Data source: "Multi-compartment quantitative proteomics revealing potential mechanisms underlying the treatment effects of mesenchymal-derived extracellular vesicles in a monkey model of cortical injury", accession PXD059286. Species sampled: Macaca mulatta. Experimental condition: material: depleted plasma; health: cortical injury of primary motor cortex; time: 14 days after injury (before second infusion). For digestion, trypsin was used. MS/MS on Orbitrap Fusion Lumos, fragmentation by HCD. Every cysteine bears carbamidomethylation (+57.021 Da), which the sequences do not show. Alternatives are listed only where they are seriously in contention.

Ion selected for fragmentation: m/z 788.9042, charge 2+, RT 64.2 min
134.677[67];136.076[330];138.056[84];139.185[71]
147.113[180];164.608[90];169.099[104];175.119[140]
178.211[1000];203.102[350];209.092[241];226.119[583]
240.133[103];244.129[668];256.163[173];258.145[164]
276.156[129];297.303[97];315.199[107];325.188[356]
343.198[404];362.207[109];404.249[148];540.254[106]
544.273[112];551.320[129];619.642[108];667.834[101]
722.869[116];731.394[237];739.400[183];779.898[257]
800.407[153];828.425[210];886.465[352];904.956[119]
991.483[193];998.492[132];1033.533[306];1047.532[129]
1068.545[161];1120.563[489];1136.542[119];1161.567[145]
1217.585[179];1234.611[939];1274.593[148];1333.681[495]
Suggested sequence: DKVNSFFSTFKEK
Posterior probability: 99%
Mods: none; Formula: C73H109N17O22; Cleavages seen: 11 of 12; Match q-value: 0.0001; Observed mass: 1575.794 Da; Order taken from the database: S8-T9
Annotation:
147.113 → y1
226.119 → b2-H2O
244.129 → b2
258.145 → y2-H2O
276.156 → y2
325.188 → b3-H2O
343.198 → b3
404.249 → y3
544.273 → b5
551.320 → y4
731.394 → y12^2
739.400 → y6
779.898 → p-H2O^2
886.465 → y7
1033.533 → y8
1120.563 → y9
1217.585 → y10-NH3
1234.611 → y10
1333.681 → y11